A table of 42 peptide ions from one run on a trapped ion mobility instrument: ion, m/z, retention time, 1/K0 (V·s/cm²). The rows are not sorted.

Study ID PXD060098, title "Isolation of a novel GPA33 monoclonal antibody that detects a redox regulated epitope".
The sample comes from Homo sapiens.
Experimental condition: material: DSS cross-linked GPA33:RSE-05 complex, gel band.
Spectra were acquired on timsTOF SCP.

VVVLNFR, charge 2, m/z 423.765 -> 1/K0 0.799, RT 45.0 min
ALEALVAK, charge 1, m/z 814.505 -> 1/K0 1.367, RT 34.4 min
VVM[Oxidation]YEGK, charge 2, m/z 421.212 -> 1/K0 0.767, RT 17.1 min
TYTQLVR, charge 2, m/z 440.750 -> 1/K0 0.805, RT 28.3 min
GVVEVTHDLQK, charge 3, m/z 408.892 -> 1/K0 0.767, RT 30.0 min
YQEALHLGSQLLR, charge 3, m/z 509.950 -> 1/K0 0.825, RT 48.0 min
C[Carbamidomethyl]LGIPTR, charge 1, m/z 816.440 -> 1/K0 1.321, RT 32.1 min
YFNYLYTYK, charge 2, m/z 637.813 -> 1/K0 0.939, RT 49.3 min
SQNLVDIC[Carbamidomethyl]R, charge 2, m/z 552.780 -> 1/K0 0.860, RT 33.9 min
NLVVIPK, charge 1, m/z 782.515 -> 1/K0 1.345, RT 39.0 min
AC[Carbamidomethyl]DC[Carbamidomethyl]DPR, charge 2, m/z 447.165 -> 1/K0 0.785, RT 10.4 min
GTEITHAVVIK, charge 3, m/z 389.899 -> 1/K0 0.775, RT 31.7 min
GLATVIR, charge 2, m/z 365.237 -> 1/K0 0.740, RT 32.6 min
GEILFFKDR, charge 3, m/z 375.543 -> 1/K0 0.761, RT 47.4 min
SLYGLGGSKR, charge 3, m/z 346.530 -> 1/K0 0.719, RT 26.8 min
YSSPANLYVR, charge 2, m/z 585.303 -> 1/K0 0.901, RT 36.5 min
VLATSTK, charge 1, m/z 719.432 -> 1/K0 1.258, RT 31.5 min
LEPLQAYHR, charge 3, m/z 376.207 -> 1/K0 0.718, RT 30.5 min
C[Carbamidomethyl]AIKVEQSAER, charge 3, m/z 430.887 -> 1/K0 0.781, RT 20.7 min
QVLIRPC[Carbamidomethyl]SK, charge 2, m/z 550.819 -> 1/K0 0.869, RT 24.0 min
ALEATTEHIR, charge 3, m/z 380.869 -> 1/K0 0.722, RT 23.6 min
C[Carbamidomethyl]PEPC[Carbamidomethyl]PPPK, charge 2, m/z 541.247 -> 1/K0 0.859, RT 18.8 min
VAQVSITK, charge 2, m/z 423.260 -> 1/K0 0.761, RT 24.3 min
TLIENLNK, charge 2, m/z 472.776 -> 1/K0 0.832, RT 33.4 min
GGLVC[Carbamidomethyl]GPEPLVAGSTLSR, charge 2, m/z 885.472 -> 1/K0 1.109, RT 52.1 min
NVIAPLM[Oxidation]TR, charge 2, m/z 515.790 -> 1/K0 0.827, RT 37.1 min
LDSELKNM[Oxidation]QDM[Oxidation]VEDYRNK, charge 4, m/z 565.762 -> 1/K0 0.806, RT 28.8 min
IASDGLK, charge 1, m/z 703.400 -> 1/K0 1.250, RT 17.7 min
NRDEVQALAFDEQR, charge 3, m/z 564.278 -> 1/K0 0.854, RT 37.5 min
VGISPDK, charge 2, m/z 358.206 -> 1/K0 0.705, RT 19.0 min
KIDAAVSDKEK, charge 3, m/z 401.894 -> 1/K0 0.743, RT 14.7 min
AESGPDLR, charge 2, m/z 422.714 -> 1/K0 0.766, RT 18.5 min
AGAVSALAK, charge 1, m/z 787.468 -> 1/K0 1.347, RT 23.0 min
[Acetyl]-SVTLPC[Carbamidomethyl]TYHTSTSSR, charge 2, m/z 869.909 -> 1/K0 1.132, RT 38.4 min
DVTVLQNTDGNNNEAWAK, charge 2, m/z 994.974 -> 1/K0 1.134, RT 41.7 min
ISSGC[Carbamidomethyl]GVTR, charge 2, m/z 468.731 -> 1/K0 0.803, RT 14.9 min
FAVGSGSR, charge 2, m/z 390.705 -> 1/K0 0.747, RT 20.5 min
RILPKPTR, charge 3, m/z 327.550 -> 1/K0 0.717, RT 19.1 min
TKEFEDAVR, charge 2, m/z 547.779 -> 1/K0 0.869, RT 22.4 min
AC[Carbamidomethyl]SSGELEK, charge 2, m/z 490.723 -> 1/K0 0.806, RT 13.5 min
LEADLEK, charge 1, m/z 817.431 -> 1/K0 1.301, RT 32.7 min
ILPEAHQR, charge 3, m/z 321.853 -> 1/K0 0.705, RT 17.5 min